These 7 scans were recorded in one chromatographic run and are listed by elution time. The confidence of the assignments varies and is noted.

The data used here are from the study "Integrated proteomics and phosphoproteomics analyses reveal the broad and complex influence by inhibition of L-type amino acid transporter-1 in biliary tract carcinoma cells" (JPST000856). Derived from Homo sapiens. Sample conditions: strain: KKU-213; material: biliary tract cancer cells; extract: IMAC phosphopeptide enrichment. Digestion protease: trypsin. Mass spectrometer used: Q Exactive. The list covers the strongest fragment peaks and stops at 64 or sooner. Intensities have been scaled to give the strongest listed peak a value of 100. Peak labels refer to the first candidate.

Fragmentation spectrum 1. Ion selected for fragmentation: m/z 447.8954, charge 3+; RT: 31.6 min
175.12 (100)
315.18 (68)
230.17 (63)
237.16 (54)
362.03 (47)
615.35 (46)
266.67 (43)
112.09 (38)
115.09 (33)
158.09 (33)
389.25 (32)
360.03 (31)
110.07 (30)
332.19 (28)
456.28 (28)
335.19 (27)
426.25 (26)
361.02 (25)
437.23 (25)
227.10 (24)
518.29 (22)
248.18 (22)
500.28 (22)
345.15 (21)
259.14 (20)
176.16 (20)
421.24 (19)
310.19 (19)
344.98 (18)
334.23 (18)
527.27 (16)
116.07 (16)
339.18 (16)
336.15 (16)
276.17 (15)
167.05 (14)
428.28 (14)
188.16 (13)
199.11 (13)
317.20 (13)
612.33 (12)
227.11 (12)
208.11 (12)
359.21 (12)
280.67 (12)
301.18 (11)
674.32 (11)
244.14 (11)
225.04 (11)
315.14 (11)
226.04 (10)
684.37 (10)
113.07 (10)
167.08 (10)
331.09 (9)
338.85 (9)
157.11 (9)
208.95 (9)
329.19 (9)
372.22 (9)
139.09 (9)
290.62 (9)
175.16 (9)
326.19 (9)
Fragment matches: 175.12 is y1; 276.17 is y2; 389.25 is y3; 518.29 is y4; 615.35 is y5; 317.20 is b1; 237.16 is b2^2+; 280.67 is b3^2+; 157.11 is y1-18; 158.09 is y1-17; 259.14 is y2-17; 372.22 is y3-17; 500.28 is y4-18; 684.37 is y6-98; 456.28 is b2-17; 315.18 is b4-98^2+; 112.09 is immonium R-17; 230.17 is whole tag
Proposed peptide: [TMT6plex]-SRSS[Phospho]PELTR
Est. probability: 98%
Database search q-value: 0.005

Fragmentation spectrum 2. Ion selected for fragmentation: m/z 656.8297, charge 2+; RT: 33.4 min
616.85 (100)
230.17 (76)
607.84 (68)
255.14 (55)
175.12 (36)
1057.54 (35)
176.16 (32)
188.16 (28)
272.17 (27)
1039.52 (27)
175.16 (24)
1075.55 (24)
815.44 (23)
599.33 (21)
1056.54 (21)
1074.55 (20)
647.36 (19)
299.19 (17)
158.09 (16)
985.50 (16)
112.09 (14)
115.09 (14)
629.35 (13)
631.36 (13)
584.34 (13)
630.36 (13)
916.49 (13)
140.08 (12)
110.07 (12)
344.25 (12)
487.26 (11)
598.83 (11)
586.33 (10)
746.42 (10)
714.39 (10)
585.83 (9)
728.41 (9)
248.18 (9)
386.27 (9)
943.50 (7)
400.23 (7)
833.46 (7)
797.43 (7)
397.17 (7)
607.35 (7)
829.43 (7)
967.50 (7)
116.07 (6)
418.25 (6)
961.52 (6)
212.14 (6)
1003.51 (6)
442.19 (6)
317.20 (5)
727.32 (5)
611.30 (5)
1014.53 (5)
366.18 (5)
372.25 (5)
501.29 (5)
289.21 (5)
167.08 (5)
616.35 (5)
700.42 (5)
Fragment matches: 175.12 is y1; 272.17 is y2; 400.23 is y3; 487.26 is y4; 586.33 is y5; 714.39 is y6; 815.44 is y7; 916.49 is y8; 397.17 is b1; 727.32 is b4; 158.09 is y1-17; 255.14 is y2-17; 797.43 is y7-18; 501.29 is b3-98; 629.35 is b4-98; 728.41 is b5-98; 943.50 is b7-98; 607.84 is prec-98^2+; 112.09 is immonium R-17; 230.17 is whole tag
Proposed peptide: [TMT6plex]-S[Phospho]TTQVSQPR
Est. probability: 55%
Also possible: [TMT6plex]-STT[Phospho]QVSQPR [40%]
Too few site-determining ions to place the modification firmly.

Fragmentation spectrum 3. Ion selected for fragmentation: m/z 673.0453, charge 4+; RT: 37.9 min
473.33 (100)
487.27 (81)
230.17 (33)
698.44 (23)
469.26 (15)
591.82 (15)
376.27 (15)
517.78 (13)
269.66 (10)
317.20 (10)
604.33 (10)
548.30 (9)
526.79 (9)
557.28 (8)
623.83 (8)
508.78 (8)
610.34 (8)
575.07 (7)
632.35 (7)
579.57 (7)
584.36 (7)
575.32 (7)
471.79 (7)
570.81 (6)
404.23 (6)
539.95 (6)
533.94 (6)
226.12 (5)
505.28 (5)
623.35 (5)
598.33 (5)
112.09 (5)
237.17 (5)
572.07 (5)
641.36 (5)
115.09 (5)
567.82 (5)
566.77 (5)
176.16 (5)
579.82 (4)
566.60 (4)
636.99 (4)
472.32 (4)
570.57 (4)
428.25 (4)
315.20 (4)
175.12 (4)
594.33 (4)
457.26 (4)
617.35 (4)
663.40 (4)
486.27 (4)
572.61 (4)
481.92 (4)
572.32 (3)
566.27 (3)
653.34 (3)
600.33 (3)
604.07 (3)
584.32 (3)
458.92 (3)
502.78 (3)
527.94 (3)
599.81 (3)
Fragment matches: 376.27 is y1; 473.33 is y2; 237.17 is y2^2+; 698.44 is y4; 317.20 is b1; 404.23 is b2; 505.28 is b3; 428.25 is b6^2+; 584.36 is y3-17; 487.27 is b3-18; 584.32 is b4-18; 526.79 is b8-98^2+; 566.77 is b8-18^2+; 226.12 is PQ internal; 112.09 is immonium R-17; 230.17 is whole tag
Proposed peptide: [TMT6plex]-SSTPPRQS[Phospho]PSRS[Phospho]S[Phospho]S[Phospho]PQPK[TMT6plex]
Est. probability: 25%
Also possible: [TMT6plex]-SSTPPRQS[Phospho]PS[Phospho]RS[Phospho]SS[Phospho]PQPK[TMT6plex] [25%]; [TMT6plex]-SSTPPRQS[Phospho]PS[Phospho]RSS[Phospho]S[Phospho]PQPK[TMT6plex] [20%]; [TMT6plex]-SSTPPRQS[Phospho]PS[Phospho]RS[Phospho]S[Phospho]SPQPK[TMT6plex] [5%]
Too few site-determining ions to place the modification firmly.

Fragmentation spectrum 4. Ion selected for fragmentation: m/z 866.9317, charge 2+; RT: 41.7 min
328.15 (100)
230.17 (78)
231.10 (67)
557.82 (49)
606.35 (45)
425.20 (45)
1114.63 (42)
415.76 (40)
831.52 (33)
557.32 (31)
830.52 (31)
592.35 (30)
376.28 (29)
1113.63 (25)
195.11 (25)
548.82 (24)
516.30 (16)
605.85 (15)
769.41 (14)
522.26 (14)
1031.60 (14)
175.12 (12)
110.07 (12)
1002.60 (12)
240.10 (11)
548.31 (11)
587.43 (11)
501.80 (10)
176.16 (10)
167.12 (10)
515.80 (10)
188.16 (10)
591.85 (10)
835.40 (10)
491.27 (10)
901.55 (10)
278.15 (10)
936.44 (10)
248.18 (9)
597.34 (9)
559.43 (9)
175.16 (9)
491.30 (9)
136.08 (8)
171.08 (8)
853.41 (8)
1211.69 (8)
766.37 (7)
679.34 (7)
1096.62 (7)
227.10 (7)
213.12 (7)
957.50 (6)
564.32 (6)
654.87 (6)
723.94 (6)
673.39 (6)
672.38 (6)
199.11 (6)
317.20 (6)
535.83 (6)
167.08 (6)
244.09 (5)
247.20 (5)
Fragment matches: 231.10 is y2; 328.15 is y3; 425.20 is y4; 522.26 is y5; 587.43 is b1; 830.52 is b3; 901.55 is b4; 515.80 is b5^2+; 1113.63 is b6-98; 557.32 is b6-98^2+; 605.85 is b7-98^2+; 559.43 is a1; 230.17 is whole tag; 831.52 is b3 M+1
Proposed peptide: [TMT6plex]-K[TMT6plex]QDAET[Phospho]PPPPD
Est. probability: 99%
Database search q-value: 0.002

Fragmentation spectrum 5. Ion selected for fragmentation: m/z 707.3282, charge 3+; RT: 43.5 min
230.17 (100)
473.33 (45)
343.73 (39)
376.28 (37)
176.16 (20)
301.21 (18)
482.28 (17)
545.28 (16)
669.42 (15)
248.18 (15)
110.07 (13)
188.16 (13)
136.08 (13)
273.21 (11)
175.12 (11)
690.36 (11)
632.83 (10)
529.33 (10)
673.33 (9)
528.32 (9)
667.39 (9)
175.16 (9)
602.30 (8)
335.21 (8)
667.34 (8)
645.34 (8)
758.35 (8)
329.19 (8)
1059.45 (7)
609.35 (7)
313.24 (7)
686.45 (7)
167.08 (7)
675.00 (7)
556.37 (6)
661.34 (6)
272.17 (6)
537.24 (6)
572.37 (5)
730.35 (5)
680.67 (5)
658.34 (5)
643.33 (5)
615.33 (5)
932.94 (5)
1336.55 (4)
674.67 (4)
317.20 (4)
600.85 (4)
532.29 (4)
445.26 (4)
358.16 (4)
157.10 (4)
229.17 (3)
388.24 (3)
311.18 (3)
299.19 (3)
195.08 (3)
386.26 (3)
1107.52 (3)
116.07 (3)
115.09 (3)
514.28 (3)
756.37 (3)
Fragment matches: 376.28 is y1; 686.45 is y4; 343.73 is y4^2+; 301.21 is b1; 388.24 is b2; 445.26 is b3; 532.29 is b4; 661.34 is b5; 572.37 is y3-17; 669.42 is y4-17; 335.21 is y4-17^2+; 514.28 is b4-18; 643.33 is b5-18; 758.35 is b6-17; 1059.45 is b9-17; 273.21 is a1; 674.67 is prec-98^3+; 311.18 is PGR internal; 136.08 is immonium Y; 230.17 is whole tag; 675.00 is prec-98^3+ M+1
Proposed peptide: [TMT6plex]-ASGSENEGDY[Phospho]N[Deamidated]PGRK[TMT6plex]
Est. probability: 35%
Also possible: [TMT6plex]-ASGSEN[Deamidated]EGDY[Phospho]NPGRK[TMT6plex] [20%]; [TMT6plex]-ASGSENEGDY[Phospho]NPGRK[TMT6plex] via the M+1 peak [20%]; [TMT6plex]-ASGS[Phospho]ENEGDYNPGRK[TMT6plex] via the M+1 peak [5%]

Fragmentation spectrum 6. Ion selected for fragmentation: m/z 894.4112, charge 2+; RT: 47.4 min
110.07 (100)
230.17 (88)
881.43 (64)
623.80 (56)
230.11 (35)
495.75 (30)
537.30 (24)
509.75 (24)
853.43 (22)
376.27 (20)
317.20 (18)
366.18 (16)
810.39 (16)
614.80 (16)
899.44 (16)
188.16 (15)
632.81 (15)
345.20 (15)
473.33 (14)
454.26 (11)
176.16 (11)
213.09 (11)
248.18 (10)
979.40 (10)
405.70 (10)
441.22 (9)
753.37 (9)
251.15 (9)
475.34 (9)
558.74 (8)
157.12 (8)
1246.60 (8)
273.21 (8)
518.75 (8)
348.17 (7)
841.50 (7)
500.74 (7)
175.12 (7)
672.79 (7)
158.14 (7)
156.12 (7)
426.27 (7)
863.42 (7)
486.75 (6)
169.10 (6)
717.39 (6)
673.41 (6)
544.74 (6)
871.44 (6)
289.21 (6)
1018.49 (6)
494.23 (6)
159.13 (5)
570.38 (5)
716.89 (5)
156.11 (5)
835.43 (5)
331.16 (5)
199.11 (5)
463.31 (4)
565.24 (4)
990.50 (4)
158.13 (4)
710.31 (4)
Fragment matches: 230.11 is y2; 331.16 is y3; 317.20 is b1; 454.26 is b2; 979.40 is b7; 558.74 is b8^2+; 672.79 is b10^2+; 213.09 is y2-17; 863.42 is y8-17; 537.30 is b3-98; 753.37 is b5-98; 810.39 is b6-98; 881.43 is b7-98; 441.22 is b7-98^2+; 1018.49 is b8-98; 509.75 is b8-98^2+; 1246.60 is b10-98; 623.80 is b10-98^2+; 289.21 is a1; 426.27 is a2; 199.11 is TP internal; 251.15 is HL internal; 366.18 is HLD internal; 110.07 is immonium H; 230.17 is whole tag
Proposed peptide: [TMT6plex]-SHT[Phospho]SEGAHLDITPN
Est. probability: 55%
Also possible: [TMT6plex]-SHTS[Phospho]EGAHLDITPN [15%]
Too few site-determining ions to place the modification firmly.

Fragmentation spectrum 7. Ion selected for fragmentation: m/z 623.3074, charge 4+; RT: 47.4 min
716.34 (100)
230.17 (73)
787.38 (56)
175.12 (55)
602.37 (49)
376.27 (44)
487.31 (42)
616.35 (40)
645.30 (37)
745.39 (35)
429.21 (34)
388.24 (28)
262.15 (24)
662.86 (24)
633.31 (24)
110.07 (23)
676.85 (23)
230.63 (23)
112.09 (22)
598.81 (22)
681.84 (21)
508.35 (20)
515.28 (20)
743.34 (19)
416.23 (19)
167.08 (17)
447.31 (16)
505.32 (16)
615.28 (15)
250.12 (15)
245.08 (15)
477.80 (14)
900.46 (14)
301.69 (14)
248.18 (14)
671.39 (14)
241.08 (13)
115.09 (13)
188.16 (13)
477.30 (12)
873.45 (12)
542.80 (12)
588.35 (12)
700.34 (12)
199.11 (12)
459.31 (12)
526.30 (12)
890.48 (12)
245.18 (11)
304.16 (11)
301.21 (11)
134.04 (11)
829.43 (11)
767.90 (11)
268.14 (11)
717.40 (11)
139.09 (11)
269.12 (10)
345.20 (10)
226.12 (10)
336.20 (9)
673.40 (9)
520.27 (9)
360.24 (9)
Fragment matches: 175.12 is y1; 304.16 is y2; 230.63 is y3^2+; 429.21 is y8^2+; 388.24 is b2; 487.31 is b3; 616.35 is b4; 745.39 is b5; 873.45 is b6; 515.28 is b7^2+; 676.85 is b10^2+; 615.28 is y5-17; 743.34 is y7-17; 520.27 is y10-98^2+; 633.31 is y12-98^2+; 681.84 is y13-98^2+; 767.90 is b12-98^2+; 360.24 is a2; 459.31 is a3; 588.35 is a4; 717.40 is a5; 226.12 is PGA internal; 112.09 is immonium R-17; 230.17 is whole tag
Proposed peptide: [TMT6plex]-GTVEEQRPPELS[Phospho]PGAGDRER via the M+1 peak
Est. probability: 99%
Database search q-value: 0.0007